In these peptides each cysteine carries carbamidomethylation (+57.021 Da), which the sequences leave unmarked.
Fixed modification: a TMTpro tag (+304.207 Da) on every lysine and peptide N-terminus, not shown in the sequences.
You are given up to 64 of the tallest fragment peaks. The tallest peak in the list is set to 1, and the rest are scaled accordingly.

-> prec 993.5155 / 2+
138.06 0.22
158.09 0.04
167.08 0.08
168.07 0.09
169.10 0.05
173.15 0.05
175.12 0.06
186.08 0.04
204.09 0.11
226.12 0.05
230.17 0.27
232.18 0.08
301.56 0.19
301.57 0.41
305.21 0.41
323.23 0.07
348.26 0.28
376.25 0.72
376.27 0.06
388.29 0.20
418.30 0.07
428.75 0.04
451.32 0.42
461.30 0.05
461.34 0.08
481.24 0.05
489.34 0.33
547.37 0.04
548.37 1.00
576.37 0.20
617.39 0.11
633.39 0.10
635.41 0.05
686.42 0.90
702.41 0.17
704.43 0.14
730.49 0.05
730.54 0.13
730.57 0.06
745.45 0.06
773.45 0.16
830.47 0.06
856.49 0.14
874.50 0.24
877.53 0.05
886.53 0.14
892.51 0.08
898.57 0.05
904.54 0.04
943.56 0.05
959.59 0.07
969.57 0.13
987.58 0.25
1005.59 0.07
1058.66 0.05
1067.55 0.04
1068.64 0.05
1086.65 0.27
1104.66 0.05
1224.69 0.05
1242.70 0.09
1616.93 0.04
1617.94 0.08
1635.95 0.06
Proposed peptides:
1) ALSGS[Phospho]ATLVS[Phospho]SPK (low, 50%)
2) ALSGS[Phospho]ATLVSS[Phospho]PK (very low, 20%)
3) ALSGSATLVS[Phospho]S[Phospho]PK (very low, 10%)
4) ALSGSAT[Phospho]LVS[Phospho]SPK (very low, 10%)
What each peak is for the first candidate:
* 305.21 = cleaved tag
* 348.26 = a1
* 376.25 = b1
* 451.32 = y1
* 461.34 = a2
* 489.34 = b2
* 548.37 = y2
* 576.37 = b3
* 617.39 = y3-H2O
* 633.39 = b4
* 635.41 = y3
* 702.41 = b5-H3PO4
* 704.43 = y4-H3PO4
* 773.45 = b6-H3PO4
* 874.50 = b7-H3PO4
* 987.58 = b8-H3PO4
* 1067.55 = b8-H2O
* 1086.65 = b9-H3PO4

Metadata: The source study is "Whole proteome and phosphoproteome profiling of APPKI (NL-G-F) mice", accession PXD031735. Sample source (organism): Mus musculus. Sample details: material: brain. Digest: trypsin. Measured on Q Exactive HF (HCD).